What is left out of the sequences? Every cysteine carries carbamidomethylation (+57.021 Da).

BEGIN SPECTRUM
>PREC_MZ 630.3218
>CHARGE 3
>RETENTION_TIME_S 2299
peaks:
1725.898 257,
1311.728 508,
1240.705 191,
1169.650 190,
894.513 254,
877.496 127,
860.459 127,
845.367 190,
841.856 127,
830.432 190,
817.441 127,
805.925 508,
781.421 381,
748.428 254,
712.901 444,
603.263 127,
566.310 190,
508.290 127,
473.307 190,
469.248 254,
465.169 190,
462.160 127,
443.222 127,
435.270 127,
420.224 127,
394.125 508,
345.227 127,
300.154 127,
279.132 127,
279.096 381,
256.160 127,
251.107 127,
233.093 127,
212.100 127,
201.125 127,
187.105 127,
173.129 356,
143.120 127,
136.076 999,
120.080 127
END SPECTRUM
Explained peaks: y4 at 469.248, y7 at 781.421, y8 at 894.513, y10 at 1169.650, y12 at 1311.728, y13++ at 712.901, y14++ at 748.428, y15++ at 805.925, y16 at 1725.898, b2 at 279.096, b3 at 394.125, b4 at 465.169, y2-NH3 at 201.125, y8-NH3 at 877.496, a2 at 251.107, internal-DAL at 300.154, immonium F at 120.080, immonium Y at 136.076
Candidate peptides: {"YDDALAAFQIALQHNAK": 0.99}
PTMs: none
Bond coverage: 9 of 16
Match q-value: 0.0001
Protein match: Hsp70-Hsp90 organizing protein (CEY00_Acc22778, A0A2R6Q3Y9)
Location: 93-109
Neutral mass: 1887.944 Da

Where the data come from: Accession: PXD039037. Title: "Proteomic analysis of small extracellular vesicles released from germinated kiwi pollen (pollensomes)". Source species: Actinidia chinensis. Conditions of this sample: material: extracellular vesicles from pollen; treatment: germinated pollen; medium: germination medium (10% sucrose, boric acid, calcium nitrate). The peptides result from digestion with trypsin. Measured on TripleTOF 6600.